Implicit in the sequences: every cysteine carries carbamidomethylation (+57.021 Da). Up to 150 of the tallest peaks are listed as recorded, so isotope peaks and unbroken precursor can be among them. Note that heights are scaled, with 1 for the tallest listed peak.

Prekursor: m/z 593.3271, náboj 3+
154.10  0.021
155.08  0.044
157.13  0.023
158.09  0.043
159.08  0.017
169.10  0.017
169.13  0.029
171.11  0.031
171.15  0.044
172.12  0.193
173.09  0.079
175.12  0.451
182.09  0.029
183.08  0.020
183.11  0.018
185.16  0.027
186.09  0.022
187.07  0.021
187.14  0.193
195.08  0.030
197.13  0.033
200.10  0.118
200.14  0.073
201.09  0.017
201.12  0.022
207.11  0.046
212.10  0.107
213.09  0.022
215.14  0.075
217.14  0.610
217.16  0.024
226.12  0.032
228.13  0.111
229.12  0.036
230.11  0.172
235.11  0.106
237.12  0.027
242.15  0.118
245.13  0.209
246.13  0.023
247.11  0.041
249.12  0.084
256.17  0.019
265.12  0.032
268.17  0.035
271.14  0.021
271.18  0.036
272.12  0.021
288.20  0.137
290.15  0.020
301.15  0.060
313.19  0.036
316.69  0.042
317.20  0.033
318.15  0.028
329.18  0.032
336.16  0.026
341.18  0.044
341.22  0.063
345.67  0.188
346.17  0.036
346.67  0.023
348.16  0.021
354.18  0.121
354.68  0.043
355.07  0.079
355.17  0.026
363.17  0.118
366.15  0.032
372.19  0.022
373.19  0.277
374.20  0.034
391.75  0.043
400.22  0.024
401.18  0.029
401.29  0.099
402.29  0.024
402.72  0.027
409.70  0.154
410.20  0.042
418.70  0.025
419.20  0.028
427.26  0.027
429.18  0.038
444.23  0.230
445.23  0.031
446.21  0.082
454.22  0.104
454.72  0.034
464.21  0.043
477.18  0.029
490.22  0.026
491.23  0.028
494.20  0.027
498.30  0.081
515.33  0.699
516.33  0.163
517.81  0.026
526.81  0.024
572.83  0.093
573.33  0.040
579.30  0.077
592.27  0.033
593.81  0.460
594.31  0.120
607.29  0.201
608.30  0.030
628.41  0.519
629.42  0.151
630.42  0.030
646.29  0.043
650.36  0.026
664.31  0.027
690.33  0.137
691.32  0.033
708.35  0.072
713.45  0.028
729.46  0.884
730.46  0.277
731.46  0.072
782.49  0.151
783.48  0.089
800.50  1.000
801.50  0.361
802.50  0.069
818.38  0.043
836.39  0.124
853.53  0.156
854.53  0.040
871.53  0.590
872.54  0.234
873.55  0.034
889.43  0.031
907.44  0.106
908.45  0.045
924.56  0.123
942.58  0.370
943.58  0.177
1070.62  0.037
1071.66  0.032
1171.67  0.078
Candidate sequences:
#1 MLQAYTQAAATLNLLR	0.99
Elemental formula: C78H132N22O23S
Calculated mass: 1776.9556 Da
Mass error: +2.2 ppm
Matched intensity: 76%
Bonds covered: 14 of 15
Organism: Ruegeria pomeroyi
Residues whose order the peaks leave open: M1-L2
Fragment annotation: internal AT-H2O = 155.08; y1-NH3 = 158.09; internal AT = 173.09; y1 = 175.12; internal TL-CO = 187.14; internal TL-H2O = 197.13; internal QA = 200.10; internal LN-CO = 200.14; internal AY-CO = 207.11; internal TQ-H2O = 212.10; internal TL = 215.14; a2 = 217.14; internal LN = 228.13; internal TQ = 230.11; internal AY = 235.11; internal YT-CO = 237.12; internal LQ = 242.15; b2 = 245.13; b2 M+1 = 246.13; internal YT-H2O = 247.11; internal YT = 265.12; internal QAA = 271.14; y2-NH3 = 271.18; y2 = 288.20; internal TQA = 301.15; internal LQA = 313.19; internal AYT-H2O = 318.15; internal TLN = 329.18; internal AYT = 336.16; internal LNL = 341.22; internal QAY = 363.17; internal TQAA = 372.19; b3 = 373.19; b3 M+1 = 374.20; y7-H2O²⁺ = 391.75; internal ATLN = 400.22; y3 = 401.29; y3 M+1 = 402.29; y8-H2O²⁺ = 427.26; b4 = 444.23; internal QAYT = 464.21; y4-NH3 = 498.30; y4 = 515.33; y4 M+1 = 516.33; y10-H2O²⁺ = 526.81; a5 = 579.30; b5 = 607.29; y5 = 628.41; y5 M+1 = 629.42; y5 M+2 = 630.42; b6-H2O = 690.33; y6 = 729.46; y6 M+1 = 730.46; y6 M+2 = 731.46; y7-H2O = 782.49; y7-H2O M+1 = 783.48; y7 = 800.50; y7 M+1 = 801.50; y7 M+2 = 802.50; b7-H2O = 818.38; b7 = 836.39; y8 = 871.53; y8 M+1 = 872.54; y8 M+2 = 873.55; b8-H2O = 889.43; b8 = 907.44; b8 M+1 = 908.45; y9-H2O = 924.56; y9 = 942.58; y9 M+1 = 943.58; y10 = 1070.62; y11 = 1171.67

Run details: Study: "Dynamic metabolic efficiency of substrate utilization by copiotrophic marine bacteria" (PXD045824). Species in the dataset: Alteromonas macleodii and Ruegeria pomeroyi DSS-3. Experimental condition: strain: DSS-3; material: cells; medium: acetate. The enzyme used for digestion was trypsin. Source instrument: Orbitrap Fusion.